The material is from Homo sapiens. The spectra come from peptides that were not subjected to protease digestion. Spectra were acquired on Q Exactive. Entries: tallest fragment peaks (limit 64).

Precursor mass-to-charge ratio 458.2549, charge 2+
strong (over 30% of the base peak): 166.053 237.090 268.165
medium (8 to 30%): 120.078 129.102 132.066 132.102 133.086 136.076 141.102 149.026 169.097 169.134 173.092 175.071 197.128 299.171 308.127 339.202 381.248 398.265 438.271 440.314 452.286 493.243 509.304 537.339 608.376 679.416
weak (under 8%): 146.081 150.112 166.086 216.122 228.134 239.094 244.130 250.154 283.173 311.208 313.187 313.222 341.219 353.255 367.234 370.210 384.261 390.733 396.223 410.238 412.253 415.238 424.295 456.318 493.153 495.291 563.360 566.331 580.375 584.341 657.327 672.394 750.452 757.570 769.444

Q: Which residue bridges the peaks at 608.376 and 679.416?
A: The gap comes to 71.040. The residue that fits is alanine (A), residue mass 71.037.

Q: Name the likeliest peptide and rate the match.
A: {"APVAIGVAAM[+15.9949]": "98%"}

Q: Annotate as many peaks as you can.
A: {"166.053": "y1 +M[+15.9949]", "237.090": "y2 +A", "308.127": "y3 +A", "169.097": "b2 +AP", "268.165": "b3 +V", "339.202": "b4 +A", "452.286": "b5 +I", "509.304": "b6 +G", "608.376": "b7 +V", "679.416": "b8 +A", "750.452": "b9 +A", "173.092": "y2-CH4SO", "244.130": "y3-CH4SO", "584.341": "y7-CH4SO", "250.154": "b3-H2O", "141.102": "a2", "311.208": "a4", "169.134": "PV-CO internal", "197.128": "PV internal", "228.134": "GVA internal", "299.171": "GVAA internal", "341.219": "VAIG internal", "381.248": "PVAI internal", "438.271": "PVAIG internal", "537.339": "PVAIGV internal"}

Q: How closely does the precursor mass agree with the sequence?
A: The error is +6.2 ppm, given a calculated m/z of 458.2520.

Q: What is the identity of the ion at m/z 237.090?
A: m/z: 237.090 | Ion: y2 | Description: the last 2 residues (AM), charge 1+

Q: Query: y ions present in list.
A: y1, y2 and y3.